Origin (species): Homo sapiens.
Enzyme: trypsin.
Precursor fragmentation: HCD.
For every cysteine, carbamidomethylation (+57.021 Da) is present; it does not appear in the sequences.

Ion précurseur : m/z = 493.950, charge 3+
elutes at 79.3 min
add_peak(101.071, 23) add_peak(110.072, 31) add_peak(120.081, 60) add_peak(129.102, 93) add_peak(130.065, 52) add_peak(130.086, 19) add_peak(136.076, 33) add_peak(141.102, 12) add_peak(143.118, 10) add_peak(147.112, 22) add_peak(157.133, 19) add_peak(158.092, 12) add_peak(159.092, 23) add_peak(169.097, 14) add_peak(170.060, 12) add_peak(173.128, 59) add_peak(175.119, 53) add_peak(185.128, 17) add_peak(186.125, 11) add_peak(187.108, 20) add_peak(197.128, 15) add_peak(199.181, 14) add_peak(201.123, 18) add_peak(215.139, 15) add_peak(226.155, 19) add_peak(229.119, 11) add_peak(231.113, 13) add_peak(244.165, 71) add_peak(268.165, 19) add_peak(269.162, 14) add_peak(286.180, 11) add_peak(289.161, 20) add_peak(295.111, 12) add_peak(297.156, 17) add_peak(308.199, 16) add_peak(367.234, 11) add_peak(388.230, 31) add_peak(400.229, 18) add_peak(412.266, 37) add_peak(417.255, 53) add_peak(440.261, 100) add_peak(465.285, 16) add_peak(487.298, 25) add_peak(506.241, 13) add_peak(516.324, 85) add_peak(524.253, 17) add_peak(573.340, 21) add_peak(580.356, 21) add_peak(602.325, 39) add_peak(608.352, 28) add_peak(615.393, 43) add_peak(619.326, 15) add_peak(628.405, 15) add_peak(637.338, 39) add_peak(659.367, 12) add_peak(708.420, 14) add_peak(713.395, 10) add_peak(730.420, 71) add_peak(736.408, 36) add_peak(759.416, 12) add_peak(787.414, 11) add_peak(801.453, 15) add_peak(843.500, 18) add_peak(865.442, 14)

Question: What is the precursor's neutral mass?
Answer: Evaluating 3 × (m/z − 1.00728) gives 1478.828 Da.

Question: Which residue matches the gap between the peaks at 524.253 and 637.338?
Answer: Subtraction gives 113.085, which matches the residue mass of leucine or isoleucine (L/I) (113.084).

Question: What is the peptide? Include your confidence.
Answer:
* KM[+15.9949]FTLLDVVNRK (confidence 0.99)

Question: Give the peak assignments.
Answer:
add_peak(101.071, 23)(unknown) add_peak(110.072, 31)(unknown) add_peak(120.081, 60)(immonium F) add_peak(129.102, 93)(y1-H2O) add_peak(130.065, 52)(unknown) add_peak(130.086, 19)(y1-NH3) add_peak(136.076, 33)(unknown) add_peak(141.102, 12)(unknown) add_peak(143.118, 10)(unknown) add_peak(147.112, 22)(y1) add_peak(157.133, 19)(unknown) add_peak(158.092, 12)(unknown) add_peak(159.092, 23)(unknown) add_peak(169.097, 14)(unknown) add_peak(170.060, 12)(unknown) add_peak(173.128, 59)(unknown) add_peak(175.119, 53)(unknown) add_peak(185.128, 17)(unknown) add_peak(186.125, 11)(unknown) add_peak(187.108, 20)(unknown) add_peak(197.128, 15)(unknown) add_peak(199.181, 14)(unknown) add_peak(201.123, 18)(unknown) add_peak(215.139, 15)(unknown) add_peak(226.155, 19)(unknown) add_peak(229.119, 11)(unknown) add_peak(231.113, 13)(unknown) add_peak(244.165, 71)(unknown) add_peak(268.165, 19)(unknown) add_peak(269.162, 14)(unknown) add_peak(286.180, 11)(unknown) add_peak(289.161, 20)(unknown) add_peak(295.111, 12)(unknown) add_peak(297.156, 17)(unknown) add_peak(308.199, 16)(y5 2+) add_peak(367.234, 11)(unknown) add_peak(388.230, 31)(unknown) add_peak(400.229, 18)(y3-NH3) add_peak(412.266, 37)(unknown) add_peak(417.255, 53)(y3) add_peak(440.261, 100)(unknown) add_peak(465.285, 16)(unknown) add_peak(487.298, 25)(unknown) add_peak(506.241, 13)(b4-H2O) add_peak(516.324, 85)(y4) add_peak(524.253, 17)(b4) add_peak(573.340, 21)(b5-CH4SO) add_peak(580.356, 21)(unknown) add_peak(602.325, 39)(unknown) add_peak(608.352, 28)(unknown) add_peak(615.393, 43)(y5) add_peak(619.326, 15)(b5-H2O) add_peak(628.405, 15)(unknown) add_peak(637.338, 39)(b5) add_peak(659.367, 12)(unknown) add_peak(708.420, 14)(unknown) add_peak(713.395, 10)(y6-NH3) add_peak(730.420, 71)(y6) add_peak(736.408, 36)(unknown) add_peak(759.416, 12)(unknown) add_peak(787.414, 11)(unknown) add_peak(801.453, 15)(b7-CH4SO) add_peak(843.500, 18)(y7) add_peak(865.442, 14)(b7)

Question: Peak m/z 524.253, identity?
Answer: Ion b4 is the peak at m/z 524.253: the first 4 residues (KMFT), charge 1+.

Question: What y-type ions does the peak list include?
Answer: y1, y3, y4, y5, y6 and y7.

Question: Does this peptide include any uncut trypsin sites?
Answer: The chain stayed uncut after K1 and R11, which makes 2.

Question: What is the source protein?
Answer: Chondroitin sulfate proteoglycan 4 (CSPG4, Q6UVK1), residues 492 to 503.